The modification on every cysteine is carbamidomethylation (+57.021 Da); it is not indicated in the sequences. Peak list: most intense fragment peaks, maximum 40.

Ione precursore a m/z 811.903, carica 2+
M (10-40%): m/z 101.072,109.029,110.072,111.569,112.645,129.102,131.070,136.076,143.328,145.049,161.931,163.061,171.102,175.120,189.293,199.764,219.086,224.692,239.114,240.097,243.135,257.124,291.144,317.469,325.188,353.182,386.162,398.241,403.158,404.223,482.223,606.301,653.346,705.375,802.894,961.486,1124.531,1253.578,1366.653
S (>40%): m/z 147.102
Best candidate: QQLEYQQVMAGATR - very strong, 99%
Elemental formula: C68H111N21O23S
Share of listed intensity explained: 50%
Backbone bonds with an ion: 8 of 13
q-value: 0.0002
Stretches of unproven order: M9-A10, G11-T13
Ion assignments: a1 = 101.07; Y immonium = 136.08; y1 = 175.12; b2-H2O = 239.11; b2-NH3 = 240.10; int(LE) = 243.14; b2 = 257.12; b3-NH3 = 353.18; y4 = 404.22; b4-NH3 = 482.22; y6 = 606.30; y7 = 705.38; prec-H2O^2 = 802.89; y9 = 961.49; y10 = 1124.53; y11 = 1253.58; y12 = 1366.65

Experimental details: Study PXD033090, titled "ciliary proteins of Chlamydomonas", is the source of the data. The sample was prepared from Chlamydomonas reinhardtii. Experimental condition: strain: 21gr (CC-1690, mt+); genotype: wild type; material: cilia. The digestion used trypsin. Recorded with HCD fragmentation (instrument: Q Exactive HF).